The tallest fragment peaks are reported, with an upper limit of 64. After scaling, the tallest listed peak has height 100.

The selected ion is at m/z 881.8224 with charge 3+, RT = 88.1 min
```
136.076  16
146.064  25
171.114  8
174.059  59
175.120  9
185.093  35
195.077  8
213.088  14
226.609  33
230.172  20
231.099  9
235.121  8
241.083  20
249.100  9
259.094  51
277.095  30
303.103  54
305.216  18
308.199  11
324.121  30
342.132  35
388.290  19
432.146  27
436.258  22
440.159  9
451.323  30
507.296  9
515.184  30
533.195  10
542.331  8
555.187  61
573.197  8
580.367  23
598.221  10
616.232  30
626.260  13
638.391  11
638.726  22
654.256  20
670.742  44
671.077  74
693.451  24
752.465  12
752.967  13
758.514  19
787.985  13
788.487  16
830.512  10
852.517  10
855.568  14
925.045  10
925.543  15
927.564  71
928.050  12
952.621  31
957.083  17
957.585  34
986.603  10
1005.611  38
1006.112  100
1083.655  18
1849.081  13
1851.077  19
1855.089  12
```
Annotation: 451.323 y1 +K[+304.2071] | 580.367 y2 +E | 693.451 y3 +L | 830.512 y4 +H | 927.564 y5 +P | 752.465 y8++ +GSK[+304.2071] | 787.985 y9++ +A | 957.083 y12++ +PLQ | 1005.611 y13++ +P | 174.059 b1 +[+42.0106]-M | 303.103 b2 +E | 432.146 b3 +E | 533.195 b4 +T | 515.184 b4-H2O | 616.232 b5-H2O | 146.064 a1 | 308.199 int. PPL | 436.258 int. PPLQ | 507.296 int. PPLQA | 305.216 whole tag | 752.967 y8++ 13C | 788.487 y9++ 13C | 957.585 y12++ 13C
Ranked matches: {"[+42.0106]-MEETTPPLQAGSK[+304.2071]PHLEK[+304.2071]": "near certain"}
Calculated monoisotopic mass: 2642.4235 Da; Bond coverage: 13 of 17; Observed mass: 2642.445 Da

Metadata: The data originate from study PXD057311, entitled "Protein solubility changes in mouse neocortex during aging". In terms of species, the sample is from Mus musculus. Experimental condition: run type: fraction series; material: neocortex; fraction: basic pH fraction 64. Protease used: trypsin. Instrument used: Orbitrap Exploris 480. Fragmentation used: HCD.